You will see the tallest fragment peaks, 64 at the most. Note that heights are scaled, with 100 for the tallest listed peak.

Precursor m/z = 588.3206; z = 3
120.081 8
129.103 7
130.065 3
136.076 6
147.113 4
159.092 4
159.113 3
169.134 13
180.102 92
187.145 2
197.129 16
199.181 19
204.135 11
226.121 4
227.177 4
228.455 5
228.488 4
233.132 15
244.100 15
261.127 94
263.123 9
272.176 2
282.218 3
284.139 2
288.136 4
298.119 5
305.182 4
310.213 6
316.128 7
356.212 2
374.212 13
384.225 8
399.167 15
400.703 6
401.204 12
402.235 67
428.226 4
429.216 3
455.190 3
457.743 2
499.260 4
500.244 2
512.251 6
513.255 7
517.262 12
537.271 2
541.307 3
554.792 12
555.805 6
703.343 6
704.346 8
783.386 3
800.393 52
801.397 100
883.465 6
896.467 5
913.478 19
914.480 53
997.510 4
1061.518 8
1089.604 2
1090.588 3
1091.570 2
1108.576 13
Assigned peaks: y1 +K at 147.113, y4 +GHS at 428.226, y5 +L at 541.307, y8 +NDL at 883.465, y10 +PQ at 1108.576, y10++ at 554.792, b2 +LI at 227.177, y1-H2O at 129.103, a2 at 199.181, Imm-W at 159.092
Best match: LIEWLPQNDLLGHSK
Conf.: 0.90
Also possible: none in contention
Elemental formula: C81H127N21O23 | Explained intensity: 9% | Protein match: 2-hydroxyacylsphingosine 1-beta-galactosyltransferase (UGT8, Q16880) | Species: Homo sapiens | Precursor neutral mass: 1761.940 Da
Probably mixed in: IM(ox)LPWDPTGK [z=2] - y2 at 204.135, b2 at 261.127, y3 at 305.182, b3 at 374.212, y4 at 402.235, y5 at 517.262, y6 at 703.343, y7 at 800.393, y8 at 913.478

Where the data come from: The sample originates from Homo sapiens. Sample details: strain: HEK-293T; material: nuclear extract; extract: mNeonGreen-Trap immunoprecipitation. Enzyme: trypsin. How were the spectra acquired? On Orbitrap Exploris 480, using HCD.